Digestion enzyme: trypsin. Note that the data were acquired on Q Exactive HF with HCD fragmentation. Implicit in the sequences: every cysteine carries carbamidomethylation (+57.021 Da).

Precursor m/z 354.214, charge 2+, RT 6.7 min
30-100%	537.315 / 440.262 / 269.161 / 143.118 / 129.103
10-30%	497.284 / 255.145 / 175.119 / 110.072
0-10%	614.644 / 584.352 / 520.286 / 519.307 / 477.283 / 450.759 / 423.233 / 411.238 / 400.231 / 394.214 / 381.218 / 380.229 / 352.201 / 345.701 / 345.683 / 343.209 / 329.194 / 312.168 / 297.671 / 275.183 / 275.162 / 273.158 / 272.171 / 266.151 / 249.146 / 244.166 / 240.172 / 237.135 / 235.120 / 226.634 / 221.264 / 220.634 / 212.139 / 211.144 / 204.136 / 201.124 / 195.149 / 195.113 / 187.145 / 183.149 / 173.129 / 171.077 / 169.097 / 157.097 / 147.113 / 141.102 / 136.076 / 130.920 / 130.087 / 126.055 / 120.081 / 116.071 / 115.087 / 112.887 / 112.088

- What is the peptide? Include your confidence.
  #1 GIPPAPR (0.99)

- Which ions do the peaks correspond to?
  R-NH3 immonium 112.09
int(PA-CO) 141.10
a2 143.12
int(PA) 169.10
y1 175.12
int(IP-CO) 183.15
int(PP) 195.11
int(IP) 211.14
y4++ 220.63
a3 240.17
y2-NH3 255.15
int(PPA) 266.15
y5++ 269.16
y2 272.17
y3 343.21
precursor-NH3++ 345.70
y4-NH3 423.23
y4 440.26
y5-NH3 520.29
y5 537.32